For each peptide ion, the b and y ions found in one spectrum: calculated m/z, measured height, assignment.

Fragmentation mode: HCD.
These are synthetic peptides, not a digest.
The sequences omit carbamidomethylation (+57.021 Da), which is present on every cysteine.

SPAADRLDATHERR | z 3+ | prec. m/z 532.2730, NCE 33
(166.114 290) y2(2+)
(175.119 230) y1
(185.092 100) b2
(230.635 20) y3(2+)
(256.129 60) b3
(299.164 80) y4(2+)
(327.166 20) b4
(331.220 90) y2
(349.688 30) y5(2+)
(385.207 999) y6(2+)
(442.193 40) b5
(442.720 20) y7(2+)
(449.225 10) b9(2+)
(460.263 40) y3
(499.262 40) y8(2+)
(577.313 100) y9(2+)
(597.322 20) y4
(598.294 10) b6
(632.799 60) b12(2+)
(634.826 10) y10(2+)
(670.345 50) y11(2+)
(705.863 110) y12(2+)
(710.850 130) b13(2+)
(754.390 30) y13(2+)
(769.406 10) y6
(826.405 330) b8
(897.442 10) b9
(998.490 30) b10
(1264.592 50) b12

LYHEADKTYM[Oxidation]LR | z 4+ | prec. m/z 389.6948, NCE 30
(175.119 240) y1
(207.610 30) b3(2+)
(288.203 280) y2
(299.655 130) y4(2+)
(350.178 100) y5(2+)
(414.226 220) y6(2+)
(427.208 999) y10(3+)
(435.238 440) y3
(471.739 120) y7(2+)
(481.563 490) y11(3+)
(507.258 190) y8(2+)
(571.779 549) y9(2+)
(598.302 699) y4
(640.309 230) y10(2+)
(699.349 659) y5
(827.444 40) y6
(942.471 30) y7
(1013.508 70) y8

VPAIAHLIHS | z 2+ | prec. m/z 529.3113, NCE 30
(197.128 90) b2
(243.109 170) y2
(268.166 90) b3
(356.193 40) y3
(381.250 30) b4
(395.732 40) y7(2+)
(431.251 60) y8(2+)
(452.287 20) b5
(469.277 40) y4
(476.790 70) b9(2+)
(479.777 999) y9(2+)
(589.346 20) b6
(606.336 70) y5
(677.373 140) y6
(702.430 40) b7
(790.457 80) y7
(815.514 70) b8
(861.494 140) y8
(958.547 50) y9

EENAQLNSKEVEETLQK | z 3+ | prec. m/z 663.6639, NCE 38
(147.113 999) y1
(259.092 507) b2
(275.171 523) y2
(373.135 95) b3
(388.255 476) y3
(444.173 95) b4
(489.303 460) y4
(552.301 95) y9(2+)
(595.817 79) y10(2+)
(618.346 285) y5
(652.838 143) y11(2+)
(709.380 159) y12(2+)
(747.388 587) y6
(846.457 491) y7
(865.950 95) y15(2+)
(930.471 79) y16(2+)
(975.499 491) y8
(1103.594 159) y9
(1190.626 127) y10
(1304.669 111) y11
(1417.753 95) y12

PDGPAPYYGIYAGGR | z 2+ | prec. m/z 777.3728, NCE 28
(175.119 30) y1
(213.087 160) b2
(232.140 20) y2
(270.108 330) b3
(289.162 80) y3
(360.199 90) y4
(367.161 50) b4
(438.198 500) b5
(523.262 160) y5
(535.251 30) b6
(558.777 380) y10(2+)
(594.296 50) y11(2+)
(636.346 40) y6
(642.822 70) y12(2+)
(671.333 140) y13(2+)
(693.368 270) y7
(698.314 40) b7
(728.846 20) y14(2+)
(856.431 210) y8
(861.378 30) b8
(1019.495 90) y9
(1031.483 20) b10
(1116.547 999) y10
(1187.584 90) y11
(1284.637 60) y12
(1341.659 100) y13
(1456.686 60) y14

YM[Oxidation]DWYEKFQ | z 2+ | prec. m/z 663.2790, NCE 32
(147.076 999) y1
(294.145 440) y2
(311.106 509) b2
(422.240 549) y3
(426.133 559) b3
(551.282 350) y4
(612.212 80) b4
(714.346 500) y5
(900.425 180) y6
(904.318 70) b6
(1015.452 270) y7

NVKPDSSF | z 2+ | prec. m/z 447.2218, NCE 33
(166.086 999) y1
(214.119 130) b2
(253.118 140) y2
(552.230 140) y5
(641.325 40) b6
(680.325 240) y6
(728.357 80) b7

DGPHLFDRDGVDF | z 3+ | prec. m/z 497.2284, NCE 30
(166.086 909) y1
(173.056 30) b2
(270.108 20) b3
(281.113 240) y2
(380.182 20) y3
(407.167 160) b4
(469.728 50) b8(2+)
(520.251 130) b5
(527.241 80) b9(2+)
(542.259 20) y9(2+)
(555.752 500) b10(2+)
(605.286 769) b11(2+)
(662.799 999) b12(2+)
(782.347 20) b7
(1110.496 50) b10

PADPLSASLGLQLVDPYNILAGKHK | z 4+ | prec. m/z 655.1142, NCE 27
(147.113 90) y1
(169.097 20) b2
(284.124 160) b3
(284.172 80) y2
(327.208 20) y6(2+)
(469.288 30) y4
(494.261 170) b5
(532.635 50) y14(3+)
(540.325 70) y5
(570.330 50) y15(3+)
(570.830 649) y10(2+)
(581.293 130) b6
(628.343 480) y11(2+)
(652.330 220) b7
(653.409 80) y6
(677.878 809) y12(2+)
(734.420 999) y13(2+)
(739.362 280) b8
(766.493 30) y7
(798.449 629) y14(2+)
(852.446 160) b9
(854.991 110) y15(2+)
(880.536 50) y8
(883.502 589) y16(2+)
(909.468 509) b10
(940.044 30) y17(2+)
(983.560 40) y18(2+)
(1022.552 140) b11
(1140.652 120) y10
(1150.610 130) b12
(1255.679 90) y11